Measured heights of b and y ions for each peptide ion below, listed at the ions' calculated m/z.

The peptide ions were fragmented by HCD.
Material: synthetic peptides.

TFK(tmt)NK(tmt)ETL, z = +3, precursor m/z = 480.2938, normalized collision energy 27
132.102 14 y1
233.150 45 y2
249.123 16 b2
303.694 19 b3++
539.345 63 b5++
595.879 79 y6++
603.866 100 b6++
606.381 18 b3
654.390 7 b7++
719.450 8 y4
833.493 13 y5

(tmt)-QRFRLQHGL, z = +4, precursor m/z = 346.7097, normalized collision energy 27
120.081 3 imm F
132.102 43 y1
189.123 32 y2
257.669 9 b2++
273.171 3 b4+++
326.182 4 y3
331.203 3 b3++
353.552 43 b6+++
358.229 4 b1
399.238 89 b7+++
409.253 35 b4++
418.246 100 b8+++
435.751 2 y7++
465.795 12 b5++
529.825 49 b6++

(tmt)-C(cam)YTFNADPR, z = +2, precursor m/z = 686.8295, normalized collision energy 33
175.119 10 y1
272.172 100 y2
390.201 5 b1
553.264 3 b2
654.312 4 b3
801.380 2 b4
915.423 2 b5
986.460 2 b6
1101.487 33 b7

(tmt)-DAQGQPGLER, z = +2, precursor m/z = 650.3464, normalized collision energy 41
175.119 82 y1
304.162 8 y2
345.197 64 b1
416.234 33 b2
417.246 4 y3
474.267 4 y4
544.293 50 b3
571.320 50 y5
601.314 47 b4
699.378 5 y6
729.373 100 b5
756.400 26 y7
826.426 2 b6
883.447 23 b7
884.458 17 y8
955.496 98 y9
996.531 7 b8

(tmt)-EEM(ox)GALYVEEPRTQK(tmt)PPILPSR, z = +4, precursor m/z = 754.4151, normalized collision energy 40
175.119 83 y1
262.151 4 y2
359.204 50 y3
390.242 6 y7++
472.288 18 y4
488.255 33 b2
540.337 100 y12+++
568.871 8 y8++
583.351 12 y13+++
626.365 7 y14+++
659.388 7 y15+++
682.425 20 y6
683.424 20 y10++
692.312 20 b4
713.742 8 y16+++
751.437 11 y17+++
763.349 25 b5
779.477 68 y7
810.001 54 y12++
876.433 24 b6
939.044 30 y14++
947.514 9 b21+++
988.578 33 y15++
1039.497 12 b7
1070.110 32 y16++
1126.652 12 y17++
1190.681 13 y19++

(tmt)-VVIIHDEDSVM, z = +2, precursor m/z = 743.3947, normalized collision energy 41
150.058 3 y1
249.127 1 y2
329.239 22 b1
396.271 21 b5++
428.307 51 b2
453.784 51 b6++
518.305 14 b7++
541.391 100 b3
575.819 26 b8++
619.335 4 b9++
654.475 79 b4
791.534 2 b5
906.561 1 b6

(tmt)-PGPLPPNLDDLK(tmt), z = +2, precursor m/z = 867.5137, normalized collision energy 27
376.276 24 y1
384.244 30 b2
481.297 3 b3
489.360 85 y2
570.827 15 y8++
594.381 100 b4
604.387 39 y3
675.895 2 y10++
691.434 4 b5
719.414 6 y4
832.498 4 y5
902.530 4 b7
946.541 2 y6
1015.614 3 b8
1043.593 7 y7
1130.641 19 b9
1140.646 56 y8
1245.668 29 b10
1253.730 1 y9
1350.783 8 y10
1358.752 4 b11
1407.804 4 y11

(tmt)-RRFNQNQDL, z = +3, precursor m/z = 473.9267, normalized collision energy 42
132.102 36 y1
247.129 8 y2
271.690 9 b2++
345.224 10 b3++
402.246 48 b4++
466.275 29 b5++
523.296 100 b6++
587.326 9 b7++
644.839 8 b8++

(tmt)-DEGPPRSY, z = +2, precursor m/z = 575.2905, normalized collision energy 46
182.081 7 y1
269.113 4 y2
345.197 25 b1
425.214 2 y3
441.238 4 b6++
474.240 28 b2
484.754 1 b7++
522.267 4 y4
531.261 100 b3
619.320 5 y5
628.314 8 b4
676.341 25 y6
725.367 2 b5
805.384 19 y7